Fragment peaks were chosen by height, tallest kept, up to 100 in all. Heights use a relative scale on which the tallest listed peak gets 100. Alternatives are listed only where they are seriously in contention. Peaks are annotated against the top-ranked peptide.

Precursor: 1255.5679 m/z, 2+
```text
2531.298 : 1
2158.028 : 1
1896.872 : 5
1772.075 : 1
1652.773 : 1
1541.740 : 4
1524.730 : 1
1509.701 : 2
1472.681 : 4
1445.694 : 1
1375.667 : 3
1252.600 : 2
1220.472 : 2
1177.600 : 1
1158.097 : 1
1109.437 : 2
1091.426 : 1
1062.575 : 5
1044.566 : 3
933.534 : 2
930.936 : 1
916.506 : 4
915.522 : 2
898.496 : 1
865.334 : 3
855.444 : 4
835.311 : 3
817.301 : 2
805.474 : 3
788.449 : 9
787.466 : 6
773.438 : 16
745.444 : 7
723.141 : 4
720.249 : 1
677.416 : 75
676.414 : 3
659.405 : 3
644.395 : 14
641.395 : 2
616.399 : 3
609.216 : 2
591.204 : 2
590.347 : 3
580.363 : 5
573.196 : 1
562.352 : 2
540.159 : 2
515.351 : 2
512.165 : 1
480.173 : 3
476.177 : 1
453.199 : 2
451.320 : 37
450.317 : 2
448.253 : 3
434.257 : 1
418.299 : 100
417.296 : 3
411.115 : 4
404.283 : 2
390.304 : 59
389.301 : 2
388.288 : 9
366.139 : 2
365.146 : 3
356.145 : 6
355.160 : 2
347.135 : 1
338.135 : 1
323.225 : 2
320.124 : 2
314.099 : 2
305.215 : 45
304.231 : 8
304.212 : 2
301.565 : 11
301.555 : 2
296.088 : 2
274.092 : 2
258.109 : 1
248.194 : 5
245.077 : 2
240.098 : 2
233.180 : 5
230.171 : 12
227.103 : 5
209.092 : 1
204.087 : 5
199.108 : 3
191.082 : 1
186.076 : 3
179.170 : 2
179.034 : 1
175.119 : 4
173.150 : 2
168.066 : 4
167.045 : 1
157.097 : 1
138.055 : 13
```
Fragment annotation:
int(PE-CO): 199.108
int(PE-H2O): 209.092
int(PE): 227.103
int(EQ-H2O): 240.098
int(ED): 245.077
int(EQ): 258.109
intact tag: 305.215
int(PEE-H2O): 338.135
int(QPE): 355.160
int(PEE): 356.145
a1: 390.304
b1: 418.299
y1: 451.320
int(PEEP): 453.199
b2: 515.351
y2-H2O: 562.352
y2: 580.363
a3: 616.399
b3: 644.395
y3-H2O: 659.405
y3: 677.416
a4: 745.444
b4: 773.438
y4-H2O: 787.466
y4-NH3: 788.449
y4: 805.474
y5-H2O: 915.522
y5-NH3: 916.506
y5: 933.534
y6-H2O: 1044.566
y6: 1062.575
y7: 1177.600
y9-H3PO4: 1375.667
Potential peptides: {"(tmtpro)-LPEEPS(ph)S(ph)EDEQQPEK(tmtpro)": "confident"}
Modifications: a TMTpro tag on the N-terminus, phosphorylation on S6, phosphorylation on S7 and a TMTpro tag on K15
Error: +2.1 ppm
Matched intensity: 69%
Bonds covered: 11 of 14
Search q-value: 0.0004
Taxon: Mus musculus

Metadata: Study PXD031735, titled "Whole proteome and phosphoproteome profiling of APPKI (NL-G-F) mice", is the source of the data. The specimen is from Mus musculus. Sample details: material: brain. Proteins were digested with trypsin. These are HCD spectra acquired on Q Exactive HF.